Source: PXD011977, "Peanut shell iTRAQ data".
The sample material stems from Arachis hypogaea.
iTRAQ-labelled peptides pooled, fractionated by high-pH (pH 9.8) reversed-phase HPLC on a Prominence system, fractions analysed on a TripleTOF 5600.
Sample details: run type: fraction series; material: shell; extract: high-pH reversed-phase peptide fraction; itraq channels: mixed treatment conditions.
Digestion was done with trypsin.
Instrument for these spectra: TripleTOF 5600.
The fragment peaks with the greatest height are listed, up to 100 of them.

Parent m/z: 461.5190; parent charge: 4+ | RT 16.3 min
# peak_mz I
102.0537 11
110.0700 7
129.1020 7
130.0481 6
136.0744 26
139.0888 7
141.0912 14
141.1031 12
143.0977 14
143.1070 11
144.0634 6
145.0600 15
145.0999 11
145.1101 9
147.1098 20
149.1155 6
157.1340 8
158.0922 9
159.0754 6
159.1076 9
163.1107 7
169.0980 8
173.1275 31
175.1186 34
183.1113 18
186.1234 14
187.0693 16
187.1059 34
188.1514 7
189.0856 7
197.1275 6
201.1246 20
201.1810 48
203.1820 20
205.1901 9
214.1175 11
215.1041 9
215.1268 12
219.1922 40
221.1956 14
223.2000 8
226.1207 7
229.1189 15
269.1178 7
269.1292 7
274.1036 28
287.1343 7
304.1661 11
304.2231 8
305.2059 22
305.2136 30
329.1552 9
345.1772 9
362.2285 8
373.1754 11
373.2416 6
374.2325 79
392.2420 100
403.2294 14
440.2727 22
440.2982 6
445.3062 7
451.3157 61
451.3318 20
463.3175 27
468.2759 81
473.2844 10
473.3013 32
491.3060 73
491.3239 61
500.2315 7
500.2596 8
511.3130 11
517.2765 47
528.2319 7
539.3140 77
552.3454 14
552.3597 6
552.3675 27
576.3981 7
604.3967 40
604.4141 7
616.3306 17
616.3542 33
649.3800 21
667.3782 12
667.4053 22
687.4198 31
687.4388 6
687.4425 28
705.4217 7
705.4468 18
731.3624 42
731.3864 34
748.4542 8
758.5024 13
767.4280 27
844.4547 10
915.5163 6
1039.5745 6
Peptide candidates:
#1 (+304.21)-SVLTVSGEVDTK(+304.21): 0.99
Modified residues: an iTRAQ 8-plex tag on the N-terminus and an iTRAQ 8-plex tag on K12
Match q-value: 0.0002
Source protein: Mitochondrial outer membrane protein porin (Ahy_Scaffold1g106999, A0A444WU52)
Protein's organism: Arachis hypogaea
Measured neutral mass: 1842.047 Da
Residues the ladder does not order: S6-V9
What each peak is: {"b1": 392.2420, "b2": 491.3060, "y1": 451.3157, "b3": 604.3967, "b2-H2O": 473.3013, "intact tag": 305.2136, "int. SGE": 274.1036, "a2": 463.3175, "y2": 552.3675, "y3": 667.4053, "y3-H2O": 649.3800, "b4": 705.4468, "imm(E)": 102.0537, "int. TVSG": 345.1772, "y4-H2O": 748.4542, "a3": 576.3981, "b4-H2O": 687.4388, "y7": 1039.5745}